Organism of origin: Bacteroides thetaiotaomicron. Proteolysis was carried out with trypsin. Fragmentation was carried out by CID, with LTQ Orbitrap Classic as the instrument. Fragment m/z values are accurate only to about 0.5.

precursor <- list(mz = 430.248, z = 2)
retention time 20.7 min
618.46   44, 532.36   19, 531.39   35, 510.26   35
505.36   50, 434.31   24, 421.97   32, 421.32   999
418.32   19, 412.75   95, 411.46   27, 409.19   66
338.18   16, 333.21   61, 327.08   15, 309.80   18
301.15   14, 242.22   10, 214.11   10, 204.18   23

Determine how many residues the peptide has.
8 residues.

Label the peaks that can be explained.
204.18 [y2 +GK]; 333.21 [y3 +E]; 434.31 [y4 +T]; 505.36 [y5 +A]; 618.46 [y6 +L]; 242.22 [b2 +QI]; 510.26 [b5-NH3]; 421.32 [parent-H2O²⁺]

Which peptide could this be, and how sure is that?
QILATEGK
ID confidence: 99%

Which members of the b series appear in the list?
b2.